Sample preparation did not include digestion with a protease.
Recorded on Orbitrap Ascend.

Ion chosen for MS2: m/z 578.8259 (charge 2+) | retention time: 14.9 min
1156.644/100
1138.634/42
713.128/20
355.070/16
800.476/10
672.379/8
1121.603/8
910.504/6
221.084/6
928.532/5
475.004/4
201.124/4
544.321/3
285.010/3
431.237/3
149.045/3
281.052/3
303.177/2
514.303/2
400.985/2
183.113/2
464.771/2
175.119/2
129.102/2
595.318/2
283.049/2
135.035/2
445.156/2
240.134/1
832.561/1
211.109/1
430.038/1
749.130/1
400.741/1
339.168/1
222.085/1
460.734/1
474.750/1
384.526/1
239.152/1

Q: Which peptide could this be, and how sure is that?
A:
* EVQKQLQQR (high)

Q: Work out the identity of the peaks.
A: 175.119 -> y1 | 201.124 -> a2 | 211.109 -> b2-H2O | 303.177 -> y2 | 339.168 -> b3-H2O | 400.741 -> y6²⁺ | 431.237 -> y3 | 464.771 -> y7²⁺ | 514.303 -> y8²⁺ | 544.321 -> y4 | 595.318 -> b5-H2O | 672.379 -> y5 | 800.476 -> y6 | 928.532 -> y7 | 1156.644 -> prec